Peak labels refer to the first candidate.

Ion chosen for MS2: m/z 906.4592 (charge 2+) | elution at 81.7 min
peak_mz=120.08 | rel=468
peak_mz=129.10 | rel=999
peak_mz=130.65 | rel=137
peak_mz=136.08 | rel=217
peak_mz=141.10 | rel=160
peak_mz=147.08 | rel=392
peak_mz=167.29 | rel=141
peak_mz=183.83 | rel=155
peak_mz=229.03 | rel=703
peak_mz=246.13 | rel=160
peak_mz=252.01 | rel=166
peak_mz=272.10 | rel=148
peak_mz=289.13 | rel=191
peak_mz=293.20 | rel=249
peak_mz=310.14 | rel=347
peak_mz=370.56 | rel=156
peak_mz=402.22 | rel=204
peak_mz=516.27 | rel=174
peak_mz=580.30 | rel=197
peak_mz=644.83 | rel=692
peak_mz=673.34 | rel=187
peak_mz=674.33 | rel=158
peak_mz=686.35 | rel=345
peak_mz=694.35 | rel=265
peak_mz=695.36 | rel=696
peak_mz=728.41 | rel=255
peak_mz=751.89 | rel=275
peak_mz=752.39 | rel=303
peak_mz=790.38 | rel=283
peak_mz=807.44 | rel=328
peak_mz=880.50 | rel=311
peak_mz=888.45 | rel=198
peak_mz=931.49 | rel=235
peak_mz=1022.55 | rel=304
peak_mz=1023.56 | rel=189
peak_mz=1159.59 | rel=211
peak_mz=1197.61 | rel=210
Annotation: 147.08 -> y1 +Q, 310.14 -> y2 +Y, 790.38 -> y6, 1197.61 -> y9 +IFF, 289.13 -> b2 +KC(cam), 402.22 -> b3 +I, 728.41 -> b7, 1022.55 -> b9 +FF, 1159.59 -> b10 +H, 580.30 -> b10(2+), 644.83 -> b11(2+) +E, 695.36 -> b12(2+) +T, 751.89 -> b13(2+) +L, 272.10 -> b2-17, 686.35 -> b12-18(2+), 120.08 -> immonium F, 136.08 -> immonium Y, 752.39 -> b13(2+) 13C
Putative peptide: KC(cam)IGGVIFFHETLYQ
Assignment confidence: very high
Modified residues: carbamidomethylation on C2 | Chemical formula: C85H126N20O22S | Monoisotopic mass: 1810.9076 Da | Error: -2.1 ppm | Stretches of unproven order: K1-C2, G4-V6

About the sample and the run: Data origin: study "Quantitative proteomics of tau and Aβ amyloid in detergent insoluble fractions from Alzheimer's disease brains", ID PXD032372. Sample source (organism): Homo sapiens. Sample conditions: material: frontal cortex; clinical group: Alzheimer's disease. Digestion was done with Lys-N. Setup: Orbitrap Eclipse, HCD.